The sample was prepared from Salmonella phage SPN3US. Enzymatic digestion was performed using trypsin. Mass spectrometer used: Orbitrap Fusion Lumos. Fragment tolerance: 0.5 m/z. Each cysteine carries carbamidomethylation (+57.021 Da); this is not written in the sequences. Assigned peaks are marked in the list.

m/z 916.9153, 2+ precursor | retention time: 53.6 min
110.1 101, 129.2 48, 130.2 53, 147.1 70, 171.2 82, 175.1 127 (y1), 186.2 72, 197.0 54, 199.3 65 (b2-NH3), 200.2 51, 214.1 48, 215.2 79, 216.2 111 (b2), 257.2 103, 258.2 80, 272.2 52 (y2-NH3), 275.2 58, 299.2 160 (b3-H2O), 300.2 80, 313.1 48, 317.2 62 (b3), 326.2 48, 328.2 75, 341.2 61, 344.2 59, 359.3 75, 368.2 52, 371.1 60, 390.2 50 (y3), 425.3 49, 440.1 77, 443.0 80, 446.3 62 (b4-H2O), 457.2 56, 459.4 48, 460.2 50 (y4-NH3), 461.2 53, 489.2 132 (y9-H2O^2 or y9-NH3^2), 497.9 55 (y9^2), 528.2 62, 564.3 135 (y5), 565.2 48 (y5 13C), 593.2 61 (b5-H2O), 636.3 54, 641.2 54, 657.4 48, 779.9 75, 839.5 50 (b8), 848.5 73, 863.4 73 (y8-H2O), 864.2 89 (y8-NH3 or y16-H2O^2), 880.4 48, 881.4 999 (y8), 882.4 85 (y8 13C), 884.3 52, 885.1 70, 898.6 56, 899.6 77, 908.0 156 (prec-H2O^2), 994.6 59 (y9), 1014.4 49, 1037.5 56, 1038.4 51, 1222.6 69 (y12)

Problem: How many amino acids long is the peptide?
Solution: A total of 17 residues.

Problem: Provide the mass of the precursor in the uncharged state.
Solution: 1831.816 Da, the result of (m/z minus 1.00728) times 2.

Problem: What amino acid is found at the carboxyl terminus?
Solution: R = arginine.

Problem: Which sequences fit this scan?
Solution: SQTFM[Oxidation]GGNIPGYSSTNR - high

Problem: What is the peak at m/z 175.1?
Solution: m/z 175.1 is assigned as y1, that is, the last residue (R), charge 1+.